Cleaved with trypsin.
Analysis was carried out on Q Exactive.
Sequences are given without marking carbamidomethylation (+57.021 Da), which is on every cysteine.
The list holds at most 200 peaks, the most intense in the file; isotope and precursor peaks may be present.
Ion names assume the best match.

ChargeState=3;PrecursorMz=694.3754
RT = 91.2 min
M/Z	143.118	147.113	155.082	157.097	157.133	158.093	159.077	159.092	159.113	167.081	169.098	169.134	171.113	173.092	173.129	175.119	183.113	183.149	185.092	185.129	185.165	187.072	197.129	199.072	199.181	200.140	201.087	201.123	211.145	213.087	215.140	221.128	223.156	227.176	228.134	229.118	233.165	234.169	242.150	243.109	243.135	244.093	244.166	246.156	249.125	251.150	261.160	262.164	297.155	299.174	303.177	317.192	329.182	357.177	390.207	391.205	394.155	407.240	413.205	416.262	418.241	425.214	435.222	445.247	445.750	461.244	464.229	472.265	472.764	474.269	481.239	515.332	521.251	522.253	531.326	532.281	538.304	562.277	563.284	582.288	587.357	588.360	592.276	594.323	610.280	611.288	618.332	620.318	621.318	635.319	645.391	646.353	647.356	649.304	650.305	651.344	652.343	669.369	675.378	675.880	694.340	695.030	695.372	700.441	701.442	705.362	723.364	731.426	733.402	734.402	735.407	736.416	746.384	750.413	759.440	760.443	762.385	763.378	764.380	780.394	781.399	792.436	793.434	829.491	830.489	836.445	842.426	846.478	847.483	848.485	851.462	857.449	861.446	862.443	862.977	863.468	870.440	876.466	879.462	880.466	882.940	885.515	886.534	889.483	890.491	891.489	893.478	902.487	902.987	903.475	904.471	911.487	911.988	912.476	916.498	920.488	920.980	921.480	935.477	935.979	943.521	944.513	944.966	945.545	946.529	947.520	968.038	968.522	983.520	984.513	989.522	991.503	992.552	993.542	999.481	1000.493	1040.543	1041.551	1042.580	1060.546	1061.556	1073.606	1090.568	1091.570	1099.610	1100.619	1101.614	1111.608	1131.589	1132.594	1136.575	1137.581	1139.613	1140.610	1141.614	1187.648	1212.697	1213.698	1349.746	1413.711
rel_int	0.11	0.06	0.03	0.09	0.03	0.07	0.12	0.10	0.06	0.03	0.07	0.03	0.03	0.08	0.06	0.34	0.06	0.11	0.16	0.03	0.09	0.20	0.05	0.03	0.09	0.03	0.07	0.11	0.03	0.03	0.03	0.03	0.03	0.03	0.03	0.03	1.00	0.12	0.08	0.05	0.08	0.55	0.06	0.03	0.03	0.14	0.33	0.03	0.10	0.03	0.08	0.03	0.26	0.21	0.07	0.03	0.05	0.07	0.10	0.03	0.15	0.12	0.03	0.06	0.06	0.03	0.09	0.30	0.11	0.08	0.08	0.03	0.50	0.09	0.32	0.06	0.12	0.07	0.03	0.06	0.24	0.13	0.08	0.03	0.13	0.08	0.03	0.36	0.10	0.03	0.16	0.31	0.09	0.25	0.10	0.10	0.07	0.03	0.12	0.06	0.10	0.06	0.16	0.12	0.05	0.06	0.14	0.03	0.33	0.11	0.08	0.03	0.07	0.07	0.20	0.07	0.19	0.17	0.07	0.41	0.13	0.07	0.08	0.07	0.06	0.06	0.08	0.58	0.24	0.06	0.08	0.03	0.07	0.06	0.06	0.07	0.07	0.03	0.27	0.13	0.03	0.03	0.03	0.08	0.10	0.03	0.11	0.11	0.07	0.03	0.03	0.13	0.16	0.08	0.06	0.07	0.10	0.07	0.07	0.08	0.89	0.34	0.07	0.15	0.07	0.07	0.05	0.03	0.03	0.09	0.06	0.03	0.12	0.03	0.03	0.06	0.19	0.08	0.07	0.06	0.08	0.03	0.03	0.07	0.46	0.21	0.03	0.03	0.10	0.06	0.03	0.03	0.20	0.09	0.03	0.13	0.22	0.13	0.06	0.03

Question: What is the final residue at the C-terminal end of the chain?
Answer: Arginine [R].

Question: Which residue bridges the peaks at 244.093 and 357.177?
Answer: Measured gap 113.084 versus residue mass 113.084: a match to leucine or isoleucine (L/I).

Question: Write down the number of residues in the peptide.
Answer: Residue count: 20.

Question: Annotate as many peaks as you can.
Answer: 175.119 y1 +R; 464.229 y4 +GMT; 521.251 y5 +G; 620.318 y6 +V; 733.402 y7 +L; 846.478 y8 +L; 945.545 y9 +V; 1073.606 y10 +Q; 1187.648 y11 +N; 862.977 y16^2+; 187.072 b2 +DA; 244.093 b3 +G; 357.177 b4 +I; 1136.575 b11; 158.093 y1-17; 635.319 b7-18; 763.378 b8-18; 876.466 b9-18; 159.077 a2; 329.182 a4; 242.150 int AGI; 297.155 int PAQ; 425.214 int PAQQ; 652.343 int PAQQIN; 522.253 y5 isotope; 621.318 y6 isotope; 734.402 y7 isotope; 735.407 y7 2nd isotope; 736.416 y7 3rd isotope; 764.380 b8-18 isotope; 847.483 y8 isotope; 848.485 y8 2nd isotope; 1137.581 b11 isotope

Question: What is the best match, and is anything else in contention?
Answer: {"DAGIPAQQINQVLLVGGMTR": 0.99}

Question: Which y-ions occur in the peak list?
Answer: y1, y4, y5, y6, y7, y8, y9, y10, y11 and y16.

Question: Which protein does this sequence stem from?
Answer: Chaperone protein DnaK (dnaK, P95334), residues 325 to 344.

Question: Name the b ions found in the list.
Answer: b2, b3, b4 and b11.